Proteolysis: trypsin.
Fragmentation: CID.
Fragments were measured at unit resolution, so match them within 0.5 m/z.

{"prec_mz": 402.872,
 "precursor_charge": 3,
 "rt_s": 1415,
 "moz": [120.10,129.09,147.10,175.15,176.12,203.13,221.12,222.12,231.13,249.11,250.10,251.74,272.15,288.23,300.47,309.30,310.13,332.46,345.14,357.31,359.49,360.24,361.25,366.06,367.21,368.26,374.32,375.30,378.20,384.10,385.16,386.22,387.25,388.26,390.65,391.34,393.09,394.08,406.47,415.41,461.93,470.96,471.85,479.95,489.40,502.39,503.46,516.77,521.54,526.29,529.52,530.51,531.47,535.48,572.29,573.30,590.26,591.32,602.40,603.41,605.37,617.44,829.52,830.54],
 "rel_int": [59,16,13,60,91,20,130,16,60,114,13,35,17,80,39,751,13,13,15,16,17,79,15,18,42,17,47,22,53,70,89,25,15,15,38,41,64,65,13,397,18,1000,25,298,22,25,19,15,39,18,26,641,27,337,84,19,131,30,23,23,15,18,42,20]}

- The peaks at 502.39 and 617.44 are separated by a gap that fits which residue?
  Between the peaks lies a gap of 115.05, matching aspartate (D), for which the residue mass is 115.03.

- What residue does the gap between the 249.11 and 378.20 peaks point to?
  Taking the difference yields 129.09, in agreement with glutamate (E), residue mass 129.04.

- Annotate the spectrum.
  374.32 -> y4, 502.39 -> y5 +K, 251.74 -> y5++, 617.44 -> y6 +D, 309.30 -> y6++, 829.52 -> y8 +PD, 415.41 -> y8++, 479.95 -> y9++ +E, 530.51 -> y10++ +T, 249.11 -> b2 +FT, 378.20 -> b3 +E, 590.26 -> b5 +PD, 470.96 -> y9-H2O++, 231.13 -> b2-H2O, 360.24 -> b3-H2O, 572.29 -> b5-H2O, 221.12 -> a2, 361.25 -> b3-H2O 13C, 573.30 -> b5-H2O 13C, 591.32 -> b5 13C, 830.54 -> y8 13C

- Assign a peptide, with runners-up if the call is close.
  FTEPDDKGGIK
How sure: 99%

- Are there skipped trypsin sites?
  Missed sites: 1, after K7.

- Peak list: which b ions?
  b2, b3 and b5.

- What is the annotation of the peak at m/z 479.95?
  At m/z 479.95 the ion is y9++, which denotes the last 9 residues (EPDDKGGIK), charge 2+.

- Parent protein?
  Condensation domain-containing protein (SAMN02745229_02180, A0A1M5ZDZ8, Butyrivibrio fibrisolvens), residues 62 to 72.